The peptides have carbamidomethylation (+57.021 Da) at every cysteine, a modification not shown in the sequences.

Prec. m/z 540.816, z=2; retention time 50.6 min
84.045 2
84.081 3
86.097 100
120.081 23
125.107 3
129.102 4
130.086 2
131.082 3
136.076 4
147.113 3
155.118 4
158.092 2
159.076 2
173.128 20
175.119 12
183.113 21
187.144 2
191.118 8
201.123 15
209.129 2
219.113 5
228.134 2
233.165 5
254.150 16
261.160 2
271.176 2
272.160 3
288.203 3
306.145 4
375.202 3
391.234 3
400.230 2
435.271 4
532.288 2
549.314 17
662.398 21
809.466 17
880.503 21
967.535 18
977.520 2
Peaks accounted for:
- 175.119: y1+
- 288.203: y2+
- 435.271: y3+
- 549.314: y4+
- 662.398: y5+
- 809.466: y6+
- 880.503: y7+
- 967.535: y8+
- 201.123: b2+
- 272.160: b3+
- 158.092: y1-NH3+
- 271.176: y2-NH3+
- 532.288: y4-NH3+
- 183.113: b2-H2O+
- 254.150: b3-H2O+
- 173.128: a2+
- 131.082: int. SA-CO
- 159.076: int. SA
- 191.118: int. AF-CO
- 219.113: int. AF
- 228.134: int. IN
- 233.165: int. FI-CO
- 261.160: int. FI
- 306.145: int. SAF
- 375.202: int. FIN
- 86.097: imm. L/I
- 120.081: imm. F
Leading candidate: LSAFINFLR (confidence 99%)
Modifications: none; Molecular formula: C52H81N13O12; Calculated monoisotopic mass: 1079.6128 Da; Matched intensity: 91%; From protein: AAA domain-containing protein (Cthe_0626, A3DD32); Protein positions: 322-330; Organism: Acetivibrio thermocellus; Stretches of unproven order: none

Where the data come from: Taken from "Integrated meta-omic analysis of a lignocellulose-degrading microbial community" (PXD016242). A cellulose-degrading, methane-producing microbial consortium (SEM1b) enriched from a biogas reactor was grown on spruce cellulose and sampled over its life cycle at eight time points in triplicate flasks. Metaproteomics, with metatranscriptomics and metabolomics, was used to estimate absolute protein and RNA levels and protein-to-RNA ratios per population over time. Sample conditions: organism: SEM1b microbial consortium (Ruminiclostridium thermocellum, Coprothermobacter proteolyticus, Methanothermobacter thermautotrophicus and others); material: cells from culture; medium: spruce cellulose medium; time: 23 h. Proteolytic enzyme: trypsin. Fragmentation was carried out by HCD, with Q Exactive as the instrument.